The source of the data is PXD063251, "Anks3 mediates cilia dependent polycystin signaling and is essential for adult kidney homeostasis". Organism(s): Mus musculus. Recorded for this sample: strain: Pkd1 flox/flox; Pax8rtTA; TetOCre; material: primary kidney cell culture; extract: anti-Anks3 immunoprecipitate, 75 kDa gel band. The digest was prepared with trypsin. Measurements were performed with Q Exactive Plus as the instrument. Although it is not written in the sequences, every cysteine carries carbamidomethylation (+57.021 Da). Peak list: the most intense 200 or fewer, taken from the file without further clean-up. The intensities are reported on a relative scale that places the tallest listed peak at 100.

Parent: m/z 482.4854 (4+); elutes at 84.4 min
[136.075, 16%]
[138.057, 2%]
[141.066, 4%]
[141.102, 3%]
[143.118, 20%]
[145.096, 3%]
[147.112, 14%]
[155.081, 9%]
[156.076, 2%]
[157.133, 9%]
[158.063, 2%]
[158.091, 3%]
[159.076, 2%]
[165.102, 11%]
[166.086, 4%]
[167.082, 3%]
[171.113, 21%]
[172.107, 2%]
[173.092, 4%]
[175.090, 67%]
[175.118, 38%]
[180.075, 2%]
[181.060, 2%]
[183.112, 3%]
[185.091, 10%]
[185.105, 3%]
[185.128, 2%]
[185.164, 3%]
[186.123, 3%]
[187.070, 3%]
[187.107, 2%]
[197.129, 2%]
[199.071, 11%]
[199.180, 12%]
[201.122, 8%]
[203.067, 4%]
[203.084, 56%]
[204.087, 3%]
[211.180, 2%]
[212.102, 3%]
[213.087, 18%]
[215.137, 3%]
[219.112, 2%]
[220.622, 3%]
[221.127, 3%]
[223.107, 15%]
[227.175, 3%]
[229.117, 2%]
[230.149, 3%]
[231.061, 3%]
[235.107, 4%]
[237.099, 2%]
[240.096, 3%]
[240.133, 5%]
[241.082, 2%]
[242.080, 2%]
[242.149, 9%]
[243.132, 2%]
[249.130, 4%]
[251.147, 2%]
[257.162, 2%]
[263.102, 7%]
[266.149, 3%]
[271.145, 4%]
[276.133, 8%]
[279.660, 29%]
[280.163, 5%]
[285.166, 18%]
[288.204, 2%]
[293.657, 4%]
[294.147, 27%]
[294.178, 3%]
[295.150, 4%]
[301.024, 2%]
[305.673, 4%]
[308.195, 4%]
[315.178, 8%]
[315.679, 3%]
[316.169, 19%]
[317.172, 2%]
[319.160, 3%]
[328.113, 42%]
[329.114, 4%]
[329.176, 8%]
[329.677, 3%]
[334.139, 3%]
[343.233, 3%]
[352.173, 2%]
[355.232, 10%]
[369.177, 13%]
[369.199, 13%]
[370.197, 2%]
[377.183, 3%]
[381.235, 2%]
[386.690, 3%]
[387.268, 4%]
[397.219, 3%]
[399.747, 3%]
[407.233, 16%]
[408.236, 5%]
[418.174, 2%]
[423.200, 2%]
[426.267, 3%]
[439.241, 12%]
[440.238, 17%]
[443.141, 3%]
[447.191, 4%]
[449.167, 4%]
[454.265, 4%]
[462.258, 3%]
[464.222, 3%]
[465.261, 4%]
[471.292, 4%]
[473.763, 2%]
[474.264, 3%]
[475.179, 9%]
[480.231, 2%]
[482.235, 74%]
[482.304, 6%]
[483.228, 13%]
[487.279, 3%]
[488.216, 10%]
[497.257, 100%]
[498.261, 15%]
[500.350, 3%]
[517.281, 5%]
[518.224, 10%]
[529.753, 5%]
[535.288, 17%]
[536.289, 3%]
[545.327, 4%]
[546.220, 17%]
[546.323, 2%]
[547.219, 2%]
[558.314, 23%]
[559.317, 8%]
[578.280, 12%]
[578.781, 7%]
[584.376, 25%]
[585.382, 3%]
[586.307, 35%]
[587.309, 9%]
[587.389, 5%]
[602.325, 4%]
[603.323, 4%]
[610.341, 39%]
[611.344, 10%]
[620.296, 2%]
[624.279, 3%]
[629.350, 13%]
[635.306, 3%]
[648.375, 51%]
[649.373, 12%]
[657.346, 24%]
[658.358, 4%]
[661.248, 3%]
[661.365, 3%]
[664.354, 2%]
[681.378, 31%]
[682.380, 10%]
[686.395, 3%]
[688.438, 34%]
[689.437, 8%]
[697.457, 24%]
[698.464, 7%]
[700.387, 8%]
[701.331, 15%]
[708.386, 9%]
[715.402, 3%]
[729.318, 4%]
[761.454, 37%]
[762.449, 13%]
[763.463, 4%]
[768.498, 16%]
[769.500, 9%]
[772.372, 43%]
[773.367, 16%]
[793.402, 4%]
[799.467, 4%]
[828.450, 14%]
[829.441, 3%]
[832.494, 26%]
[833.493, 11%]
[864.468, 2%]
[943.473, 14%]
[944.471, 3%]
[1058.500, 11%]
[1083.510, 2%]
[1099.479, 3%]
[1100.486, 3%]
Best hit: AGRPGFADPDDFALGAGHR (firm)
Bond coverage: 14 of 18; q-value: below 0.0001; Source protein: Protein FAM83H (Fam83h, Q148V8); Location: 477-495; Observed mass: 1925.912 Da; Order not shown by the fragments: A1-R3, P4-G5, G17-H18
Identified fragments:
- 497.257: y5
- 772.372: b8
- 328.113: DPD internal
- 610.341: y6
- 175.118: y1
- 586.307: b6
- 681.378: y7
- 657.346: b7
- 558.314: a6
- 285.166: b3
- 546.220: PDDFA internal
- 440.238: y4
- 498.261: y5 M+1
- 828.450: y8
- 943.473: y9
- 369.199: y3
- 629.350: a7
- 439.241: b5
- 578.280: y11²⁺
- 1058.500: y10
- 611.344: y6 M+1
- 682.380: y7 M+1
- 488.216: PGFAD internal
- 242.149: ALG internal
- 587.309: b6 M+1
- 475.179: PDDF internal
- 276.133: GFA internal
- 559.317: a6 M+1
- 329.176: b7²⁺
- 578.781: y11²⁺ M+1
- 529.753: y10²⁺
- 293.657: b6²⁺
- 449.167: DDFA internal
- 305.673: y6²⁺
- 249.130: y5²⁺
- 329.114: DPD internal M+1
- 944.471: y9 M+1
- 443.141: DPDD internal
- 386.690: b8²⁺
- 334.139: FAD internal
- 158.091: y1-NH3
- 1100.486: b11 M+1
- 220.622: y4²⁺
- 185.105: y3²⁺
- 1099.479: b11
- 329.677: b7²⁺ M+1
- 547.219: PDDFA internal M+1
- 352.173: y3-NH3
- 480.231: y5-NH3
- 664.354: y7-NH3